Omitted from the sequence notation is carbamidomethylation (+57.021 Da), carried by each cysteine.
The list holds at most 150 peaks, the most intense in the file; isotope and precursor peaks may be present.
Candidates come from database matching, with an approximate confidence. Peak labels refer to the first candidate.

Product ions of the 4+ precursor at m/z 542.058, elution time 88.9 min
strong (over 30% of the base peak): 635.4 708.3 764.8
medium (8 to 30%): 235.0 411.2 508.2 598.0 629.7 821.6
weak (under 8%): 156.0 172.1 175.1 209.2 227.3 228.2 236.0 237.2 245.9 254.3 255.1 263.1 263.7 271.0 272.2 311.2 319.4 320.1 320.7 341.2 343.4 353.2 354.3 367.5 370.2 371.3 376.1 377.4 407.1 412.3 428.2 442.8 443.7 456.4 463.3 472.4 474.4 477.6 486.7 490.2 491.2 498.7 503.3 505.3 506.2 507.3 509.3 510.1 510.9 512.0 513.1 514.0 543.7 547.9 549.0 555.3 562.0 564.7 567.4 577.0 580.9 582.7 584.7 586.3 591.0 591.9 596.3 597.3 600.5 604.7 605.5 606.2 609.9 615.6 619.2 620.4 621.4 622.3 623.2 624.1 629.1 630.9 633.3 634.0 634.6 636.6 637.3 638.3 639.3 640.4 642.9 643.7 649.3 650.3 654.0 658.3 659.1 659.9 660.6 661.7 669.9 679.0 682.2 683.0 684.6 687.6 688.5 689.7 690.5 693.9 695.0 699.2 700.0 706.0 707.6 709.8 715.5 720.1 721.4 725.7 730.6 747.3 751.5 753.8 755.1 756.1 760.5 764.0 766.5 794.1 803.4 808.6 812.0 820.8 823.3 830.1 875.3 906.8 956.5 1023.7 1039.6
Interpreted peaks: b(13)^2 at 764.8, y(17)^3 at 635.4, b(12)^2 at 708.3, y(4) at 411.2, a(2) at 235.0, y(5)-17 at 508.2, b(2) at 263.1, y(2) at 255.1, y(6)-17 at 621.4, y(6) at 638.3, y(1) at 156.0, b(3) at 376.1, y(6)-17 M+1 at 622.3, y(4) M+1 at 412.3
Shortlist: {"DFLEQSKTRPLVLINGVVH": "99%"}
Modifications: none; Bond coverage: 7 of 18; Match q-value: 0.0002; Observed mass: 2164.203 Da; Residues the ladder does not order: D1-F2, E4-V12, I14-N15, G16-V17

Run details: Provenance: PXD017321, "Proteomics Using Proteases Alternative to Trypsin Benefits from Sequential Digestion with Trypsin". The sample was taken from Schizosaccharomyces pombe OY26. Sample conditions: strain: oy26; material: whole cell lysate; extract: in-gel digest with AspN. Proteins were digested with Asp-N. Data were collected with CID fragmentation on LTQ Orbitrap Elite. Fragment m/z values are accurate only to about 0.5.